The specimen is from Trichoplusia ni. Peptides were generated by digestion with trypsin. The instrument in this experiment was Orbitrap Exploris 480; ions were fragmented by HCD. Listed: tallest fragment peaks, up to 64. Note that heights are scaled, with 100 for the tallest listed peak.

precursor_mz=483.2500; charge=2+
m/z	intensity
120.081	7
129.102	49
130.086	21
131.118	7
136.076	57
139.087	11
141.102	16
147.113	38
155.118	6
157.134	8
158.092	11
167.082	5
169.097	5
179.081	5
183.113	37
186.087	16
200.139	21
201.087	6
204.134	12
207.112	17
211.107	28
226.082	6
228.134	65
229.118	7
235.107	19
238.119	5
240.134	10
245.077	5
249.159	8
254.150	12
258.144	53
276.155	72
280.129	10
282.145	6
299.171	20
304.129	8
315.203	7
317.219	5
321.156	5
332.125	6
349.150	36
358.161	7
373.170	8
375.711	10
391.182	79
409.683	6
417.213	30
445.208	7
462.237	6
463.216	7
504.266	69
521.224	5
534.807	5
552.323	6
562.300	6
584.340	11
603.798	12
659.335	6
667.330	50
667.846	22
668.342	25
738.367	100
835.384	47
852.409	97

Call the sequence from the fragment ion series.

The neutral mass is 964.485 Da for the 2+ precursor at m/z 483.2500.

Here is the y series, read from the C-terminus and starting from water plus a proton (19.018):
y1 147.113: +128.095 = K
y2 276.155: +129.042 = E
y3 391.182: +115.027 = D
y4 504.266: +113.084 = L/I
y5 667.330: +163.064 = Y
y6 738.367: +71.037 = A
y7 852.409: +114.042 = N
Going from the last y ion to the whole peptide (MH+): 113.08 = L/I

b series, N-terminal end first, starting from the mass of a proton (1.007):
b2 228.134: +227.127 = perhaps A + R, or L/I + N, or Q + V (order unknown)
b3 299.171: +71.037 = A
b4 462.237: +163.066 = Y

It matches INAYIDEK, which is 964.487 Da by calculation. The steps do not tell L from I, so the letters chosen there are not shown by the ladders.

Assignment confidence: 99%
Peaks accounted for: 147.113 (y1), 276.155 (y2), 391.182 (y3), 504.266 (y4), 667.330 (y5), 738.367 (y6), 852.409 (y7), 228.134 (b2), 299.171 (b3), 462.237 (b4), 129.102 (y1-H2O), 130.086 (y1-NH3), 258.144 (y2-H2O), 373.170 (y3-H2O), 835.384 (y7-NH3), 211.107 (b2-NH3), 282.145 (b3-NH3), 445.208 (b4-NH3), 200.139 (a2), 158.092 (NA-CO internal), 186.087 (NA internal), 207.112 (AY-CO internal), 229.118 (ID internal), 235.107 (AY internal), 245.077 (DE internal), 349.150 (NAY internal), 358.161 (IDE internal), 463.216 (AYID internal), 521.224 (YIDE internal), 136.076 (imm. Y)